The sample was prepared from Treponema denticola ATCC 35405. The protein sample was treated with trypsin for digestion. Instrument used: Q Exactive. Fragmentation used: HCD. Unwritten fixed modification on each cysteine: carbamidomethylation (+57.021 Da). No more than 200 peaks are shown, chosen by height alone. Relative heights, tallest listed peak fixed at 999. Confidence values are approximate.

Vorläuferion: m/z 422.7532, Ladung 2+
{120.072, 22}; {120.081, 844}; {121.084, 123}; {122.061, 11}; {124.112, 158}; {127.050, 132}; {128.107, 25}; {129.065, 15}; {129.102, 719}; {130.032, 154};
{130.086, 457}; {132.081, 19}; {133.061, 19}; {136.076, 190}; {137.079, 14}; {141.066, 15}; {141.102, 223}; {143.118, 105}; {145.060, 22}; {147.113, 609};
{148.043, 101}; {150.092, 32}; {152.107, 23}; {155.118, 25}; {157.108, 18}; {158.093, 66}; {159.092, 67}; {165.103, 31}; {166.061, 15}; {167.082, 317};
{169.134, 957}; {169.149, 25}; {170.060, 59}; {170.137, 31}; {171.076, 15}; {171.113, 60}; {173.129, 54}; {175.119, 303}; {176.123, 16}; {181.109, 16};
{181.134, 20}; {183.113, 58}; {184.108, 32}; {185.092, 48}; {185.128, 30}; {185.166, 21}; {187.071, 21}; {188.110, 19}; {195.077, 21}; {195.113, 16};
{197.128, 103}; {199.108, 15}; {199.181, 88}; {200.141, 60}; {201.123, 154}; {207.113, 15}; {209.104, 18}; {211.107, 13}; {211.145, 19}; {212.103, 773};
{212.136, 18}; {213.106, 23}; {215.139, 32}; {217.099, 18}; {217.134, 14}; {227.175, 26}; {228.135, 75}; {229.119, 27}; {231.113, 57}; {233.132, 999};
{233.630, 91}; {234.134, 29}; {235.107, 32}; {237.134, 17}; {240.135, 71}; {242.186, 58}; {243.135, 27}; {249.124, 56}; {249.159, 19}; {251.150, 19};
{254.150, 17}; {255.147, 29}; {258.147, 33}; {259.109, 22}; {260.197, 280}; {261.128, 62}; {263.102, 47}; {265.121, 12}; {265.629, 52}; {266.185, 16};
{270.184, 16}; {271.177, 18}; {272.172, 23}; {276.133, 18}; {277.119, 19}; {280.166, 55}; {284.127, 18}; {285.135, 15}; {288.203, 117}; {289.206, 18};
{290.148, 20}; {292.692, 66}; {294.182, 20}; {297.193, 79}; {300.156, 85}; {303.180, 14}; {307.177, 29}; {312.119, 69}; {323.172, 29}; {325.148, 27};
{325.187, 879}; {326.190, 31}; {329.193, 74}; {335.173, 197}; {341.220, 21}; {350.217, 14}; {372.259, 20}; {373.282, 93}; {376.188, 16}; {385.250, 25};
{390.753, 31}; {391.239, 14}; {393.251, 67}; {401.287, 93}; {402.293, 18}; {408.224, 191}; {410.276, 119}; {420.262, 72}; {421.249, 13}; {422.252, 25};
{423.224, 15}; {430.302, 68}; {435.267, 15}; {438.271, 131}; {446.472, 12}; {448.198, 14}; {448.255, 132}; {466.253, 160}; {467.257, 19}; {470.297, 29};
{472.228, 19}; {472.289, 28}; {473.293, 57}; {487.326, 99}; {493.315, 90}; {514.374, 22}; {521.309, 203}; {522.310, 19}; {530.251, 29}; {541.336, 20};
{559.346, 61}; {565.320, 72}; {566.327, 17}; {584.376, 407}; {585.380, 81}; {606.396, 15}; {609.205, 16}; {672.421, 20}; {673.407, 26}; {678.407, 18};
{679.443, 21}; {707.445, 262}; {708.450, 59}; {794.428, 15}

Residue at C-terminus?
K (lysine).

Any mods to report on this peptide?
Modified: yes (oxidation on M1).

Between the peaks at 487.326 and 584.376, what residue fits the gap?
The difference is 97.050, which corresponds to proline (P), residue mass 97.053.

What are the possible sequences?
M[Oxidation]LPNLLK
Confidence in the match: 99%
Other possibilities: nothing close

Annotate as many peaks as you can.
129.102 y1-H2O, 130.086 y1-NH3, 147.113 y1, 197.128 b2-CH4SO, 233.132 a2, 234.134 a2+i, 242.186 y2-H2O, 260.197 y2, 261.128 b2, 292.692 y5^2, 294.182 b3-CH4SO, 325.187 int. LPN, 326.190 int. LPN+i, 341.220 int. NLL, 373.282 y3, 390.753 parent-CH4SO^2, 408.224 b4-CH4SO, 438.271 int. LPNL, 470.297 y4-NH3, 472.228 b4, 487.326 y4, 521.309 b5-CH4SO, 522.310 b5-CH4SO+i, 584.376 y5, 585.380 y5+i

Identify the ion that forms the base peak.
For m/z 233.132, the assignment is a2: the first 2 residues (ML), charge 1+, minus CO.

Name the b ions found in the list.
b2 and b4.